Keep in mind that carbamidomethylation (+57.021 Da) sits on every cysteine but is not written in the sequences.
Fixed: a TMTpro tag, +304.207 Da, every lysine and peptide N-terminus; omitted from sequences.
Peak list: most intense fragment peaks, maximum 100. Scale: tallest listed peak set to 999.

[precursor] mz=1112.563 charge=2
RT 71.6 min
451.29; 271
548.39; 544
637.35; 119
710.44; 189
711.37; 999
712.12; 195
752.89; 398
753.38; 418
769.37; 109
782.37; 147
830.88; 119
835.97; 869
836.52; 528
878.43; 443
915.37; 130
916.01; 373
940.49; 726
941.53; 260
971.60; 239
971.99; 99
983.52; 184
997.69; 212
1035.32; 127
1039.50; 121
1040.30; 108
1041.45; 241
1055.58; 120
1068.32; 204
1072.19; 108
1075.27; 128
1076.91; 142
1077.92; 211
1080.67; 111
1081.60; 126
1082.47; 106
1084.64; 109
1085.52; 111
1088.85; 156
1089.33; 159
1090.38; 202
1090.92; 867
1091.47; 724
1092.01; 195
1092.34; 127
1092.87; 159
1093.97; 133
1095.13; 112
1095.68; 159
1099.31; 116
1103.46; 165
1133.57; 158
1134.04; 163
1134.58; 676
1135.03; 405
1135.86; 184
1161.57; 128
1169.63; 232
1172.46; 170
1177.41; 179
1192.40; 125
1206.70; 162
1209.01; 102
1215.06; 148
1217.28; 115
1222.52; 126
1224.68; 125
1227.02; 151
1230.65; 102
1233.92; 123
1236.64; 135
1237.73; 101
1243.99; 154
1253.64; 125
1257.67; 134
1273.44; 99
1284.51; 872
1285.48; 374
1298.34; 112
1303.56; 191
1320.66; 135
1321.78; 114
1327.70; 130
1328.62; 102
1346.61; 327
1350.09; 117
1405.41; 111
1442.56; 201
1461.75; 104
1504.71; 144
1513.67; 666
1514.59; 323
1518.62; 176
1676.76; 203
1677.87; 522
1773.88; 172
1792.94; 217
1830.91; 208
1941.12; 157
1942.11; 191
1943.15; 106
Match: NWTGDYQDGTAPYK
Assignment confidence: firm
Alternative assignments: none
Modified residues: only the fixed ones; Chemical formula: C88[13C]14H148N20[15N]4O31; Calculated monoisotopic mass: 2223.1093 Da; Explained intensity: 29%; Precursor neutral mass: 2223.111 Da; Residues whose order the peaks leave open: N1-T3, G9-T10, P12-Y13
Annotated peaks:
* 451.29 = y1
* 711.37 = y3
* 782.37 = y4
* 878.43 = b5
* 940.49 = y6
* 941.53 = y6 iso1
* 1041.45 = b6
* 1055.58 = y7
* 1103.46 = p-H2O^2
* 1169.63 = b7
* 1284.51 = b8
* 1285.48 = b8 iso1
* 1346.61 = y9
* 1442.56 = b10
* 1461.75 = y10
* 1513.67 = b11
* 1514.59 = b11 iso1
* 1518.62 = y11
* 1773.88 = b13

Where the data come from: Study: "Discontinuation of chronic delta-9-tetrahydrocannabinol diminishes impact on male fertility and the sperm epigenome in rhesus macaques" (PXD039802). The sample is from Macaca mulatta. Adult male rhesus macaques consumed daily THC edibles with stepwise dose increases, then stopped THC; each animal served as its own control. Seminal fluid was sampled before THC, at moderate and heavy THC doses, and after discontinuation, and compared by TMT quantitative proteomics. The sample: run type: fraction series; material: seminal fluid; mixed conditions: pre-THC, moderate THC, heavy THC and post-discontinuation samples plus pooled reference. Digestion: trypsin. Tandem mass spectra were obtained on Orbitrap Fusion. Fragments were measured at unit resolution, so match them within 0.5 m/z.